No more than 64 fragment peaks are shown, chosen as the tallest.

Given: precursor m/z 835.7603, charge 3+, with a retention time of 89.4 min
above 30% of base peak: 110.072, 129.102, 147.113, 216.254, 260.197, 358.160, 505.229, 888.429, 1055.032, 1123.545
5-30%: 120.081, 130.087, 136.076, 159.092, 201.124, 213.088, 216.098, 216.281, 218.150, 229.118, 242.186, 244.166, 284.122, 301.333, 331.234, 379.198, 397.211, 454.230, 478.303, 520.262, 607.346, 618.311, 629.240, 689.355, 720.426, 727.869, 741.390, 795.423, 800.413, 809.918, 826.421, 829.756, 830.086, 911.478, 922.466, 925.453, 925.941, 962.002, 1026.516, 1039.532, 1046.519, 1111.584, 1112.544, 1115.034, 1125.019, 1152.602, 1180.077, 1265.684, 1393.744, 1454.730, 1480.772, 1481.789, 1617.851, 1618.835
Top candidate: VN[-17.0265]SLGETAQRLIQSHPESAEDLK (prob. 70%)
Annotated peaks:
147.11  y1
260.20  y2
888.43  y8
911.48  y16 2+
962.00  y17 2+
1026.52  y18 2+
1055.03  y19 2+
1111.58  y20 2+
741.39  y20 3+
284.12  b3
397.21  b4
454.23  b5
1039.53  b10
520.26  b10 2+
1152.60  b11
1265.68  b12
1393.74  b13
1480.77  b14
1617.85  b15
922.47  b17 2+
1123.55  b21 2+
1180.08  b22 2+
129.10  y1-H2O
130.09  y1-NH3
242.19  y2-H2O
1046.52  y19-NH3 2+
379.20  b4-H2O
800.41  b15-H2O 2+
1115.03  b21-NH3 2+
829.76  parent-H2O 3+
830.09  parent-NH3 3+
201.12  internal SL
216.10  internal QS
229.12  internal DL
358.16  internal EDL
629.24  internal PESAED
110.07  Imm-H

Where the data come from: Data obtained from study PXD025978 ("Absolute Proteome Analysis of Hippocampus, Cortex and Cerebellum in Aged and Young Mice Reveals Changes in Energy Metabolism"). The sample under study is from Mus musculus. Recorded for this sample: strain: C57BL/10J; extract: SDS lysate, MED FASP LysC and trypsin digest. Enzyme used for proteolysis: trypsin. Spectra from Q Exactive HF, fragmentation method HCD.